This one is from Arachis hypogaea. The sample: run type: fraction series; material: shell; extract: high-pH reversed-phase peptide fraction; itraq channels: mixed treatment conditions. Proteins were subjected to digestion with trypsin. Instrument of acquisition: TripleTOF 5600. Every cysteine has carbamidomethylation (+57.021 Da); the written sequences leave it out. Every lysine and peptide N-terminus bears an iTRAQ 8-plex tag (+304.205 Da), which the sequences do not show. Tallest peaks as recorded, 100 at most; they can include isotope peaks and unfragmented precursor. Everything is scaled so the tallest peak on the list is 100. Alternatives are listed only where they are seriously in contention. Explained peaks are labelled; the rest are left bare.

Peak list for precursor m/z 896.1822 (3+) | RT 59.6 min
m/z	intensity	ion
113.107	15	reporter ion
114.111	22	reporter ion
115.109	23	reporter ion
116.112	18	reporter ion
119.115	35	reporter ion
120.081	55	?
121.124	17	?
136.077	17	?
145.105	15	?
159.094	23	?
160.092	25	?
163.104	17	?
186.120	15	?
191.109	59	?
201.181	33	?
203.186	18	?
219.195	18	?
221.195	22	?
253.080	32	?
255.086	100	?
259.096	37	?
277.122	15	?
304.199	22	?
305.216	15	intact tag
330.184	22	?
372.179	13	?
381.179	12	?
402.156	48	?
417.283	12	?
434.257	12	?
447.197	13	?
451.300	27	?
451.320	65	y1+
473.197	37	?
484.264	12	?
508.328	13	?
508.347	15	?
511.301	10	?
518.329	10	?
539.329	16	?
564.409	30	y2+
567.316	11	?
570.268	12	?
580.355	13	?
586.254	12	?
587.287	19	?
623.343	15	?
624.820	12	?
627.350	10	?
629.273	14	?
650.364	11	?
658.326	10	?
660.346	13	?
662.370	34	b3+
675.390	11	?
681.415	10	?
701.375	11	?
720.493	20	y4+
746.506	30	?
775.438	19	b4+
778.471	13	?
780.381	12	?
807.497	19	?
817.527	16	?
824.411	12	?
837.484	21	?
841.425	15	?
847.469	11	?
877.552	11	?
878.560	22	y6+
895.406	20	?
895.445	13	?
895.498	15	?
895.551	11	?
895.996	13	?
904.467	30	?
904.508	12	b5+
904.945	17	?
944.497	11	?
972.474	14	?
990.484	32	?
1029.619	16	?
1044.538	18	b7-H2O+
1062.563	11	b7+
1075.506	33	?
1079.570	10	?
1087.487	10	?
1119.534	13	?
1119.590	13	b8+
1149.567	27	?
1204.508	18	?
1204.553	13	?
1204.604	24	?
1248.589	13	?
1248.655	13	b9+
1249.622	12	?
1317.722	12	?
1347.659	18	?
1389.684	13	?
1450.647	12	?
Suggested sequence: DELLESAGEVFTNVASGVLK (0.90)
PTMs: only the fixed ones
Chemical formula: C105[13C]14H196N28[15N]2O39
Calculated monoisotopic mass: 2685.4686 Da
Bonds covered: 10 of 19
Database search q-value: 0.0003